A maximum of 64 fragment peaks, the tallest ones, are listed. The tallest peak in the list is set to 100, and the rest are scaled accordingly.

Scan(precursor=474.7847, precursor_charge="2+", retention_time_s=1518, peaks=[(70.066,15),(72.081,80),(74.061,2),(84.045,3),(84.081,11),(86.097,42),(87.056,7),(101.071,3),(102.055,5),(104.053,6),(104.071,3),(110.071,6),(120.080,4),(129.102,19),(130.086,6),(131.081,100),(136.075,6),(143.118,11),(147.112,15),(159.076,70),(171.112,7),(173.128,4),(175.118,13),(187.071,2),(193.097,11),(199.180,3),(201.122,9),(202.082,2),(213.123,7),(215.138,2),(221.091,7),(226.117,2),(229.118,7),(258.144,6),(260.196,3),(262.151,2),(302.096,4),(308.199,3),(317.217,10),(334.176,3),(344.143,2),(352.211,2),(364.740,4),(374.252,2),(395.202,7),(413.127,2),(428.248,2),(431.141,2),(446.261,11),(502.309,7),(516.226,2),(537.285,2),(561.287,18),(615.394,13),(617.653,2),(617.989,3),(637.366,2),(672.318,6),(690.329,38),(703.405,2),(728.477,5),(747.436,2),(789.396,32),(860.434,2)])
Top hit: GYILQAKR
Match confidence: high, 98%
PTMs: none
Monoisotopic mass: 947.5553 Da
Precursor mass error: -0.4 ppm
Share of listed intensity explained: 19%
Cleavages seen: 5 of 7
Observed mass: 947.555 Da
What each peak is: 175.12: y1, 374.25: y3, 502.31: y4, 615.39: y5, 308.20: y5^2+, 728.48: y6, 364.74: y6^2+, 221.09: b2, 334.18: b3, 193.10: a2, 84.05: imm. Q-NH3, 84.08: imm. K-NH3, 86.10: imm. L/I, 101.07: imm. Q, 136.08: imm. Y
Probable co-eluting peptide: SAVEDEGLK, charge 2, m/z 474.24; its peaks: 147.11: y1, 159.08: b2, 258.14: b3, 260.20: y2, 317.22: y3, 446.26: y4, 561.29: y5, 690.33: y6, 789.40: y7, 860.43: y8

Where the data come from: The origin of the sample is Homo sapiens. Experimental condition: strain: HEK293; material: cell lysate; extract: GFP-Trap affinity pull-down. The protein sample was treated with trypsin for digestion. Fragmentation by HCD; spectra measured on Q Exactive HF-X.